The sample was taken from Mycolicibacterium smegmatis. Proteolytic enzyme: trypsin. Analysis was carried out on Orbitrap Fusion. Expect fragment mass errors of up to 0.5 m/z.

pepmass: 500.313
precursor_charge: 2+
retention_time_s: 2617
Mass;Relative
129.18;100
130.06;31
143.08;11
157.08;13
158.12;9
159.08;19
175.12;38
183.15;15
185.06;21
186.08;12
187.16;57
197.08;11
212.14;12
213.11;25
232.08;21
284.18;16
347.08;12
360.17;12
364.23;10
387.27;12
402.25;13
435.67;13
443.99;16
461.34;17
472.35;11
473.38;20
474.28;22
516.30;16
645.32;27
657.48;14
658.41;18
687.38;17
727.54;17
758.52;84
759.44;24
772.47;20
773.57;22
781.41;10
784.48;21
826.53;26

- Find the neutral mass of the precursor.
  The expression (m/z − 1.00728) × 2 evaluates to 998.611 Da.

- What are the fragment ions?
  y1 (175.12), y3 (387.27), y4 (516.30), y5 (645.32), y6 (758.52), y7++ (443.99), y1-H2O (157.08), y6 13C (759.44)

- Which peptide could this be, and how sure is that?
  LKLEEVLR
Reliability: almost certain

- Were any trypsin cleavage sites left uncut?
  Yes: after K2 (1 in all).